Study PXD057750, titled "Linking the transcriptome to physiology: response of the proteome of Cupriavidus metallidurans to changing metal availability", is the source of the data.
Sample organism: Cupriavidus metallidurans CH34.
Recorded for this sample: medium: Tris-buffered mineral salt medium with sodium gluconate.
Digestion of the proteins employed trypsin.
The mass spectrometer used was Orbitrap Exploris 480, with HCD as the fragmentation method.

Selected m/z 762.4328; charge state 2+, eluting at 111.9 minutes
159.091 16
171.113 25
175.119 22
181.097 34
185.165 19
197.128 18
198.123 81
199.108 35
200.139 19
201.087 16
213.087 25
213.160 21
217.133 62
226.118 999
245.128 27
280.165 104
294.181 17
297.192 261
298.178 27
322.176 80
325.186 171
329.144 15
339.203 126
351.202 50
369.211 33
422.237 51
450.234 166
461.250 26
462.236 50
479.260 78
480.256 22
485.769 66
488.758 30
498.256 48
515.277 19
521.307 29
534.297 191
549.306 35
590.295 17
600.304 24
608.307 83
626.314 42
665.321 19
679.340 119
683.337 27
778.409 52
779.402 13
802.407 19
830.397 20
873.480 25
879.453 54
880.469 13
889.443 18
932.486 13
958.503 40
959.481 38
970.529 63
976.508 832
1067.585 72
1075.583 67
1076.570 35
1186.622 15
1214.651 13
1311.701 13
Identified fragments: {"y(1)": 175.119, "a(2)": 185.165, "b(2)": 213.160, "y(10)^2": 485.769, "y(11)^2": 534.297, "y(9)": 873.480, "y(10)": 970.529, "y(11)": 1067.585, "y(12)": 1214.651, "y(13)": 1311.701}
Match: VLPFPPGGSVDIVAR 0.90
PTMs: none
Chemical formula: C71H114N18O19
Monoisotopic mass: 1522.8508 Da
Precursor error: +0.2 ppm
Intensity explained: 10%
Bonds covered: 6 of 14
Source protein: Extra-cytoplasmic Solute Receptor (bug, Q1LJB2)
Residues: 46-60
Organism: Cupriavidus metallidurans
Neutral mass: 1522.851 Da
Peptide ends: one end was not made by the enzyme